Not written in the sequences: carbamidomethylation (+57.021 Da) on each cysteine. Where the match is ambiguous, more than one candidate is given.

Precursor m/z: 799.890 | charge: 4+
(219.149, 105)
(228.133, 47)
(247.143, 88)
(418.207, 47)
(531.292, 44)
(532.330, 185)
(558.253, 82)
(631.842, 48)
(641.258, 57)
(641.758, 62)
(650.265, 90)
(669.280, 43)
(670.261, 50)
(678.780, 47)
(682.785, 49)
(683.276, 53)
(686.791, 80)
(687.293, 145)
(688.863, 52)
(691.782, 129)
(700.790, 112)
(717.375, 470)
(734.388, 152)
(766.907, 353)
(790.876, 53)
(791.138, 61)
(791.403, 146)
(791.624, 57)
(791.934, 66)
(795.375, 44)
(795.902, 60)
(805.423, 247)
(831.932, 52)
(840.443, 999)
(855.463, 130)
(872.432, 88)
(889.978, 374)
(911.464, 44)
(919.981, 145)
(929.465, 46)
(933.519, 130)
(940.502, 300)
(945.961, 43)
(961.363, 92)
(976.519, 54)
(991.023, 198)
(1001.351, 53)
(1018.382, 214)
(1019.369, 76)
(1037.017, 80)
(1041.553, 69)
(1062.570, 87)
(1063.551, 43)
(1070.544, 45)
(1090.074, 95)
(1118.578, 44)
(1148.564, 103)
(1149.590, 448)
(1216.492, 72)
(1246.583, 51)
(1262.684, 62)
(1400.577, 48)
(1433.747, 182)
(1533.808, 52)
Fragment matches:
  532.33 y4
  734.39 y6
  805.42 y7
  933.52 y8
  1062.57 y9
  1149.59 y10
  1262.68 y11
  631.84 y11²⁺
  688.86 y12²⁺
  1433.75 y13
  717.38 y13²⁺
  766.91 y14²⁺
  840.44 y15²⁺
  889.98 y16²⁺
  940.50 y17²⁺
  991.02 y18²⁺
  1041.55 y19²⁺
  1090.07 y20²⁺
  1118.58 y21²⁺
  558.25 b5
  687.29 b6
  961.36 b8
  1018.38 b9
  1216.49 b11
  831.93 y15-NH3²⁺
  669.28 b6-H2O
  670.26 b6-NH3
  650.27 b12-H2O²⁺
  1400.58 b13-H2O
  700.79 b13-H2O²⁺
  795.38 precursor-H2O⁴⁺
  219.15 internal VF-CO
  228.13 internal NI
  247.14 internal VF
  418.21 internal FVGN
Possible identities:
- AKENDENCGPTTTVFVGNISEKASDMLIR, firm, 99%
Modified residues: only the fixed ones; Monoisotopic mass: 3195.5176 Da; Share of listed intensity explained: 74%; Backbone bonds with an ion: 19 of 28; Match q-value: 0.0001; Protein: RNA-binding protein 25 (RBM25, P49756); Measured neutral mass: 3195.531 Da; Residues the ladder does not order: A1-D5, N7-C8, S24-D25, M26-R29

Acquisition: Species listed for the study: Homo sapiens and Mus musculus. Proteins were digested with trypsin. Instrument for these spectra: Q Exactive.